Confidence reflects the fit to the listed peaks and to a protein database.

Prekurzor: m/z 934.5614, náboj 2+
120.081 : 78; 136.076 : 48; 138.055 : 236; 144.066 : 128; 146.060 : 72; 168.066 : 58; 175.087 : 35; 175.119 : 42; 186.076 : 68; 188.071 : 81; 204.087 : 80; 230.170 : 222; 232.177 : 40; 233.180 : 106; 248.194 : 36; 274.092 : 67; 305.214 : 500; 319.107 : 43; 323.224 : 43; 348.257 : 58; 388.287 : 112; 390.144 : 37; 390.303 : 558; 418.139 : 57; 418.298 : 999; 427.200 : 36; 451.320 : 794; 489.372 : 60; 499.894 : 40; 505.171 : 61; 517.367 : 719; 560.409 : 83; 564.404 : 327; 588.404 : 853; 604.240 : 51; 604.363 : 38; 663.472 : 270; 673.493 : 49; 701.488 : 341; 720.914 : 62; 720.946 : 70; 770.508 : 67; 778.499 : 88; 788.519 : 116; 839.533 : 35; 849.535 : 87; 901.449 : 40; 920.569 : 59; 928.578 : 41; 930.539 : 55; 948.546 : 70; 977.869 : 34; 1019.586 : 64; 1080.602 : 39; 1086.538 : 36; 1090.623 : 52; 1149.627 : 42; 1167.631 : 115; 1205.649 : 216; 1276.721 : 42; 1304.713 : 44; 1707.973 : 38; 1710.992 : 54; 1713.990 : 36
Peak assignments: 418.298 = b1+ | 588.404 = b3+ | 451.320 = y1+ | 517.367 = b2+ | 390.303 = a1+ | 305.214 = whole tag | 701.488 = b4+ | 564.404 = y2+ | 663.472 = y3+ | 1205.649 = b9+ | 788.519 = b5+ | 1167.631 = y8+ | 778.499 = y4+ | 849.535 = y5+ | 560.409 = a3+ | 948.546 = b6+ | 770.508 = b5-H2O+ | 1019.586 = b7+ | 489.372 = a2+ | 920.569 = y6+ | 418.139 = internal C(cam)AAD | 930.539 = b6-H2O+ | 1090.623 = b8+ | 673.493 = a4+ | 1304.713 = b10+ | 319.107 = internal SC(cam)A | 1149.627 = y8-H2O+ | 1276.721 = a10+ | 1080.602 = y7+ | 390.144 = internal SC(cam)AA
Leading candidate: (tmtpro)-IVAISC(cam)AADVLK(tmtpro)
Confidence: 99%
Lower-ranked matches: n/a
Molecular formula: C71[13C]14H148N16[15N]4O23S | Theoretical neutral mass: 1867.1098 Da | Precursor error: -0.8 ppm | Explained intensity: 75% | Bonds covered: 11 of 11 | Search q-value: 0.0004 | Organism: Rattus norvegicus | Neutral mass: 1867.108 Da | Order not fixed by the main ion series: none

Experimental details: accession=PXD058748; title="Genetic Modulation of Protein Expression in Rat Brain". The sample under study is from Rattus norvegicus. Sample details: material: whole brain. The sample was digested using trypsin. Fragmentation by HCD; spectra measured on Orbitrap Fusion.